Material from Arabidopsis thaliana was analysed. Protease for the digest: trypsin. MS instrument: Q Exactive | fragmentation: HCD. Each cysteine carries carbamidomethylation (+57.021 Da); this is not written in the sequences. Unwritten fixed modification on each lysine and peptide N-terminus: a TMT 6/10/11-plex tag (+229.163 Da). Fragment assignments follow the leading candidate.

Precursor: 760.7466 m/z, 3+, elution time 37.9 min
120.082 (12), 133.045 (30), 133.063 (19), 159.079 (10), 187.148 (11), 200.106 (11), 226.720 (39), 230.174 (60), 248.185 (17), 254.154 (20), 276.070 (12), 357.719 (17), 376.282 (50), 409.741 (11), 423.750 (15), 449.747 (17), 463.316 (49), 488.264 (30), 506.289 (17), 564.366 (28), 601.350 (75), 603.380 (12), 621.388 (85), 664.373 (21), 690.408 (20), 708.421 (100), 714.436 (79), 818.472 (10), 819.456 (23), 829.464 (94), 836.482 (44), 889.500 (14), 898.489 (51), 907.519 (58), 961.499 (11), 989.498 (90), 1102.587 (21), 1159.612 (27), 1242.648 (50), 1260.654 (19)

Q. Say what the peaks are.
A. y1 +K 376.28, y2 +S 463.32, y3 +T 564.37, y4 +G 621.39, y5 +S 708.42, y6 +Q 836.48, y7 +A 907.52, b2 +EE 488.26, b3 +L 601.35, b4 +I 714.44, b5 +D 829.46, b6 +C 989.50, b7 +L 1102.59, b8 +G 1159.61, b9 +T 1260.65, y4-H2O 603.38, y5-H2O 690.41, y6-H2O 818.47, y6-NH3 819.46, y6-H2O^2 409.74, b9-H2O 1242.65, a6 961.50, int GT 159.08, int AQ 200.11, int DC 276.07, imm. C(cam) 133.05, tag ion 230.17

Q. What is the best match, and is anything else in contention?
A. {"EELIDCLGTIAQSGTSK": 0.90}

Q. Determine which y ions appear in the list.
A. y1, y2, y3, y4, y5, y6 and y7.

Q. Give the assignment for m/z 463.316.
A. The peak at m/z 463.316 comes from y2, that is, the last 2 residues (SK), charge 1+.